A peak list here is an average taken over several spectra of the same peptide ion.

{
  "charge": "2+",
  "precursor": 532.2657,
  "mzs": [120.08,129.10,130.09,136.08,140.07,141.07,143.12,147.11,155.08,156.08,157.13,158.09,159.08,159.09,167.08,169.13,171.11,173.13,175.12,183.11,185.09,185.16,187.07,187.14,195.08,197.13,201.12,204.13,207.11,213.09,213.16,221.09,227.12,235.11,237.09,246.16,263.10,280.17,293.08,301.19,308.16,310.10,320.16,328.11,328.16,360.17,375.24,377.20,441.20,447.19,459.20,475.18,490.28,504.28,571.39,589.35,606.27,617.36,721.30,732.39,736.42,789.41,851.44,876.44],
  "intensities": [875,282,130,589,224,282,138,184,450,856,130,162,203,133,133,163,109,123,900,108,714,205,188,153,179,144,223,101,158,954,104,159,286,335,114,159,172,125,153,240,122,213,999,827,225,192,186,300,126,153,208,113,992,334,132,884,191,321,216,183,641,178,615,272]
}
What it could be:
1. DPDFVIMAR 99%
Backbone bonds with an ion: 7 of 8
Protein: 2-methylisocitrate lyase (prpB, P77541)
Organism: Escherichia coli
Stretches of unproven order: D1-P2
Peak labels: 175.12 y1; 246.16 y2; 377.20 y3; 490.28 y4; 589.35 y5; 736.42 y6; 851.44 y7; 213.09 b2; 328.11 b3; 475.18 b4; 158.09 y1-NH3; 195.08 b2-H2O; 310.10 b3-H2O; 185.09 a2; 447.19 a4; 185.16 int VI-CO; 213.16 int VI; 235.11 int DF-CO; 263.10 int DF; 120.08 imm(F)

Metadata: Sample species: Escherichia coli. Precursor fragmentation: HCD.